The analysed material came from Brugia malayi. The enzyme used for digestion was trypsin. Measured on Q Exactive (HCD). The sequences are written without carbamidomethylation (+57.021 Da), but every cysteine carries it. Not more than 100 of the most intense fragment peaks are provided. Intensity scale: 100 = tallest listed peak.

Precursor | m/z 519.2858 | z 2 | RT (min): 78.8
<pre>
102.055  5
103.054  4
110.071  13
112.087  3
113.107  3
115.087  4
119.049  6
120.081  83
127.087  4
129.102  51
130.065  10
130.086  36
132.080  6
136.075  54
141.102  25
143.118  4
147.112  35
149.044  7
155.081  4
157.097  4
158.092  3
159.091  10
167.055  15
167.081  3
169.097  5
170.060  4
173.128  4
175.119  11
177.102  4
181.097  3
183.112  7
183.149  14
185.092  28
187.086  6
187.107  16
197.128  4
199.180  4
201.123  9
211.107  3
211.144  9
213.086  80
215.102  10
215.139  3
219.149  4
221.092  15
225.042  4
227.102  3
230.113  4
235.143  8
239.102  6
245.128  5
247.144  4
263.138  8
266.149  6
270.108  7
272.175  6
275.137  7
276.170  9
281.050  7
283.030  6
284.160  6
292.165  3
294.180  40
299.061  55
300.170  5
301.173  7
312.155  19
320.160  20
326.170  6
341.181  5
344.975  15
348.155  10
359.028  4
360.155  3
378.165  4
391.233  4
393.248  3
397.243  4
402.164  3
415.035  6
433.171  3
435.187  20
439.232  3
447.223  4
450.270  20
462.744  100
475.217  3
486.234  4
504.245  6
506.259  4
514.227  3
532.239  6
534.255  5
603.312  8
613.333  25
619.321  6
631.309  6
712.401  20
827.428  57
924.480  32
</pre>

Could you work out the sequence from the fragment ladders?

The precursor, m/z 519.2858 with charge state 2+, has neutral mass 1036.557 Da.

y ions, from the C-terminus, starting at water plus a proton (19.018):
y1 147.112: +128.094 = K
y2 294.180: +147.068 = F
y3 393.248: +99.068 = V
y4 450.270: +57.022 = G
y5 613.333: +163.063 = Y
y6 712.401: +99.068 = V
y7 827.428: +115.027 = D
y8 924.480: +97.052 = P
Gap from the last y ion to MH+: 113.08 = L/I

We read the b series from the N-terminus, starting from a proton (1.007):
b2 211.144: +210.137 = a gap, perhaps L/I + P
b3 326.170: +115.026 = D

The peptide in the match is LPDVYGVFK, at 1036.559 Da by calculation. Caveat: nothing in these steps tells L from I.

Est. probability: 0.99
Labelled peaks:
120.08  Imm-F
129.10  y1-H2O
130.09  y1-NH3
136.08  Imm-Y
147.11  y1
157.10  int. GV
183.15  a2
185.09  int. PD-CO
187.11  int. DV-CO
211.14  b2
213.09  int. PD
215.10  int. DV
219.15  int. VF-CO
221.09  int. YG
235.14  int. VY-CO
247.14  int. VF
263.14  int. VY
276.17  y2-H2O
294.18  y2
312.16  int. PDV
320.16  int. VYG
326.17  b3
378.17  int. DVY
393.25  y3
435.19  int. DVYG
450.27  y4
462.74  y8 2+
475.22  int. PDVY
532.24  int. PDVYG
613.33  y5
631.31  int. PDVYGV
712.40  y6
827.43  y7
924.48  y8